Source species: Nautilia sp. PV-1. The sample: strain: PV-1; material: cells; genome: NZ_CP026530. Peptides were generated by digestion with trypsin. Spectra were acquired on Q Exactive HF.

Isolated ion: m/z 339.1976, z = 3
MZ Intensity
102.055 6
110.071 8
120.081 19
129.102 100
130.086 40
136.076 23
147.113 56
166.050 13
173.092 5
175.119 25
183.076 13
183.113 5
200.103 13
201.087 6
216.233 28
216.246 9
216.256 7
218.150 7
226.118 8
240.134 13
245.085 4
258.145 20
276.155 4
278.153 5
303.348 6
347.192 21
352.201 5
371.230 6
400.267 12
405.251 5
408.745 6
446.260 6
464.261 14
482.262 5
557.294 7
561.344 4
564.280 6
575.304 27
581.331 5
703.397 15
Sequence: AQLKEVAEK (confidence 0.99)
Mods: none
Formula: C44H78N12O15
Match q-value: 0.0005
Protein: Large ribosomal subunit protein uL11 (rplK, B9L7J2)
Position in protein: 103-111
Ion assignments: y1-18 at 129.102 | y1 at 147.113 | y1-17 at 130.086 | y5 at 575.304 | y3 at 347.192 | y2-18 at 258.145 | y6 at 703.397 | y8-17^2 at 464.261 | b2-17 at 183.076 | b2 at 200.103 | y5-18 at 557.294 | int LKE at 371.230 | y4 at 446.260 | int AE at 201.087 | y7^2 at 408.745 | immonium E at 102.055 | int AE-28 at 173.092 | y6^2 at 352.201 | y2 at 276.155